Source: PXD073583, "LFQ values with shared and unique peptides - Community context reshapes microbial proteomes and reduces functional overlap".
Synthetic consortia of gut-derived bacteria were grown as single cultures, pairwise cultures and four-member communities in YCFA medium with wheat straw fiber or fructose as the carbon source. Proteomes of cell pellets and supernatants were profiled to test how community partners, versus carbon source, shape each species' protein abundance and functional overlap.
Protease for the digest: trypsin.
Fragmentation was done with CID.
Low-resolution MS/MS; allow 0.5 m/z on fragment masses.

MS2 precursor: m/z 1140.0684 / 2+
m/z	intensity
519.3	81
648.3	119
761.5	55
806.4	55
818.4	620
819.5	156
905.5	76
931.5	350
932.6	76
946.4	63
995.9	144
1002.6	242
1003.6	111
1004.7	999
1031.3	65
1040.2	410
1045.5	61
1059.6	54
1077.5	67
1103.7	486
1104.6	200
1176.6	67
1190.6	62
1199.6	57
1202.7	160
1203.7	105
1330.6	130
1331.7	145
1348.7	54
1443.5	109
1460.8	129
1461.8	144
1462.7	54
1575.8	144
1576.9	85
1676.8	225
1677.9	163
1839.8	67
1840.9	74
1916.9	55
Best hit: ISAPAYTDEEVTALGIEGVTDK
Confidence: 0.99
PTMs: none; Error: +0.3 ppm; Share of listed intensity explained: 87%; Bonds covered: 16 of 21; From protein: peptidylprolyl isomerase (SAMN02745229_02858, A0A1M6A0D5); Protein positions: 209-230; Measured neutral mass: 2278.122 Da; Order not fixed by the main ion series: I1-S2, P4-A5, G18-V19, T20-K22
Peaks accounted for:
mz,ion
1004.7,y19 2+
818.4,y8
1103.7,y11
1040.2,y20 2+
931.5,y9
1002.6,y10
1676.8,y16
1104.6,y11 M+1
1677.9,y16 M+1
1202.7,y12
1331.7,y13
1461.8,b14
1575.8,y15
1330.6,b13-H2O
1460.8,y14
648.3,y6
1003.6,y10 M+1
1203.7,y12 M+1
1576.9,y15 M+1
519.3,y5
932.6,y9 M+1
1840.9,y17 M+1
1176.6,b11
1839.8,y17
1077.5,b10
761.5,y7
1916.9,b19
1348.7,b13
1462.7,b14 M+1
1059.6,b10-H2O